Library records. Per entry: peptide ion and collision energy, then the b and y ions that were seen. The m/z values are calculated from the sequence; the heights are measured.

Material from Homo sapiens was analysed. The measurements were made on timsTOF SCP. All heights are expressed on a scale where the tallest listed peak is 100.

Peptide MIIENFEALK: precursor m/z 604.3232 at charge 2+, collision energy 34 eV
245.132	37.5 b2
260.197	24.7 y2
331.234	42.4 y3
358.216	17.3 b3
460.277	25.9 y4
601.301	17.7 b5
607.345	40.3 y5
721.388	36.2 y6
748.370	39.1 b6
850.430	51.9 y7
877.412	34.6 b7
948.450	39.1 b8
963.515	100.0 y8
1076.599	27.6 y9

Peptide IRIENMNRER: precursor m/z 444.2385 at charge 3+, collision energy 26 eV
270.192	35.7 b2
304.162	85.4 y2
313.685	70.2 b5++
353.177	34.5 y5++
383.277	45.6 b3
410.198	71.9 y6++
460.263	35.7 y3
474.719	47.4 y7++
512.319	68.4 b4
514.277	100.0 b8++
531.261	80.7 y8++
574.306	34.5 y4
578.798	87.7 b9++
609.312	52.1 y9++
626.362	41.5 b5
757.403	35.7 b6
871.445	32.7 b7

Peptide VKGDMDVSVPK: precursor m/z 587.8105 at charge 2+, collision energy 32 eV
244.166	41.5 y2
343.234	48.1 y3
430.266	53.6 y4
529.334	48.1 y5
644.361	50.3 y6
646.286	42.6 b6
745.355	10.9 b7
775.402	34.4 y7
832.387	26.8 b8
890.429	54.1 y8
931.455	45.9 b9
947.450	100.0 y9

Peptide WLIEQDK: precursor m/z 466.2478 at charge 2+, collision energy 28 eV
262.140	72.8 y2
300.171	56.3 b2
390.198	100.0 y3
519.241	86.4 y4
632.325	86.4 y5
745.409	99.0 y6

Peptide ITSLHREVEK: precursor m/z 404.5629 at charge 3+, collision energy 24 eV
276.155	16.5 y2
330.687	12.2 y5++
375.224	17.2 y3
399.217	14.5 y6++
455.759	20.0 y7++
468.767	18.5 b8++
499.275	43.0 y8++
504.266	8.5 y4
533.288	12.1 b9++
549.799	100.0 y9++
552.314	1.5 b5
660.367	27.9 y5
797.426	16.7 y6
910.510	8.5 y7
936.526	7.0 b8
997.543	8.6 y8

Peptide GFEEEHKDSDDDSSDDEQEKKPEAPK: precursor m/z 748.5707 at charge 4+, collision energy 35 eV
315.203	100.0 y3
334.140	50.4 b3
429.193	62.4 b7++
463.182	82.7 b4
541.298	18.8 y5
587.736	97.8 b10++
669.393	69.2 y6
707.346	75.2 y12++
750.862	26.3 y13++
794.378	48.9 y14++
847.308	85.0 b15++
909.405	13.5 y16++
1010.435	93.2 y18++
1059.438	59.4 b9